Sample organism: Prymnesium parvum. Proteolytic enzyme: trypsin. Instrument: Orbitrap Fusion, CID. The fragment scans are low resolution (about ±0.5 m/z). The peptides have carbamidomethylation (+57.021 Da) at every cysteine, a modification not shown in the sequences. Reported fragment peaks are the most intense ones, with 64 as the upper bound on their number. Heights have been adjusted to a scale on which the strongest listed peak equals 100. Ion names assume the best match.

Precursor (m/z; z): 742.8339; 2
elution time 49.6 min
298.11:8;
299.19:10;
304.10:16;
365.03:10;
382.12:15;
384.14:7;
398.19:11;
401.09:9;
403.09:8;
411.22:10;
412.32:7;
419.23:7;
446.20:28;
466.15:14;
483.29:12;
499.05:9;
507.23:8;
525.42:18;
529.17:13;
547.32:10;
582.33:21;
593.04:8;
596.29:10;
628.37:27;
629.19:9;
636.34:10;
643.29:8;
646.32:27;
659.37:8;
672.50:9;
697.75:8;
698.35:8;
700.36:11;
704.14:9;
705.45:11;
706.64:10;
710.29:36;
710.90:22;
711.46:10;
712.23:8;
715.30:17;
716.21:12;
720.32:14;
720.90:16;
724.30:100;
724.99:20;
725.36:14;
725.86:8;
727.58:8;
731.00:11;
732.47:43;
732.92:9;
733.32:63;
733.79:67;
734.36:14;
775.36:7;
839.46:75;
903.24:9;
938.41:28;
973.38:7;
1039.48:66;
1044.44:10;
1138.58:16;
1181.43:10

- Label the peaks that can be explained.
  y2 +ER at 304.10 | y3 +D at 419.23 | y4 +Y at 582.33 | y5 +Q at 710.29 | y6 +E at 839.46 | y7 +V at 938.41 | y8 +T at 1039.48 | y9 +V at 1138.58 | y10^2 +M[+15.9949] at 643.29 | b5 at 446.20 | b6 +T at 547.32 | b7 +V at 646.32 | b8 +E at 775.36 | b11 +QYD at 1181.43 | b6-H2O at 529.17 | b7-H2O at 628.37 | parent-H2O^2 at 733.79 | b7-H2O+i at 629.19

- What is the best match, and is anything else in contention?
  GAAM[+15.9949]VTVEQYDER
Reliability: 0.99
Other contenders: nothing close

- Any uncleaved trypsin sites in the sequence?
  Zero.

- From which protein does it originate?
  Lysine decarboxylase (AB1Y20_019862, A0AB34JWA0), residues 221 to 233.

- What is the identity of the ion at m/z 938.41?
  At m/z 938.41: y7, corresponding to the last 7 residues (VEQYDER), charge 1+.

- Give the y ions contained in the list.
  y2, y3, y4, y5, y6, y7, y8, y9 and y10.